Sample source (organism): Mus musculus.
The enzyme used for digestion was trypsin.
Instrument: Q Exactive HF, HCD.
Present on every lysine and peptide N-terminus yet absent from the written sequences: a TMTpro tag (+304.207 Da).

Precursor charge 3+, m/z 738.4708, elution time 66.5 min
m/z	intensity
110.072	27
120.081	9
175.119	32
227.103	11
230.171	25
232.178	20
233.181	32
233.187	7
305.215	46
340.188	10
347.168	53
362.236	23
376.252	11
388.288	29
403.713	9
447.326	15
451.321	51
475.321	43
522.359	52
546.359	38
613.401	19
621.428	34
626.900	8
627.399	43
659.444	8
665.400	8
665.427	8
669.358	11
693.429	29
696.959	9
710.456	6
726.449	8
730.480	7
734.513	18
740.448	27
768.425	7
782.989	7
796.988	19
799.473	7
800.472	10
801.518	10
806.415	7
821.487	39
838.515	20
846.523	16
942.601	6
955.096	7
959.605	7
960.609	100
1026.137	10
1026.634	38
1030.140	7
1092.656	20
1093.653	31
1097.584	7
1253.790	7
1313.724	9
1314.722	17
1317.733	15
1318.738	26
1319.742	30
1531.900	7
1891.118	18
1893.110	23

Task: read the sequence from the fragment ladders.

At charge 3+, a precursor m/z of 738.4708 gives a neutral mass of 2212.391 Da.

y series, read from the C-terminus, beginning at water plus a proton (19.018):
y1 451.321: +432.303 = K(+304.21)
y2 522.359: +71.038 = A
y3 621.428: +99.069 = V
y4 734.513: +113.085 = L/I
y6 960.609: +226.096 = perhaps E + P (order unknown)
Delta mass, final y ion to intact peptide (MH+): 1252.79 = an unread stretch

For the b series, read from the N-terminus and start from a proton (1.007):
b1 362.236: +361.229 = G with the terminal +304.21
b2 475.321: +113.085 = L/I
b3 546.359: +71.038 = A
b4 693.429: +147.070 = F
b5 821.487: +128.058 = Q
b6 1253.790: +432.303 = K(+304.21)

Partial sequence: GLAFQK[gap 226.096]LVAK. Mass does not tell L from I, so L stands for either.

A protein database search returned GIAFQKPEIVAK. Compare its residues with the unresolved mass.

226.096 Da is PE, whose residues add up to 226.095.
Peptide mass: 2212.377 Da (calculated).

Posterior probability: 99%
Annotation:
  960.609 y6
  522.359 y2
  451.321 y1
  305.215 whole tag
  475.321 b2
  627.399 b6(2+)
  821.487 b5
  546.359 b3
  621.428 y3
  693.429 b4
  740.448 b8(2+)
  362.236 b1
  796.988 b9(2+)
  734.513 y4
  846.523 b10(2+)
  447.326 a2
  227.103 int PE
  340.188 int PEI
  696.959 y7(2+)
  120.081 F immonium
  1253.790 b6
  942.601 y6-H2O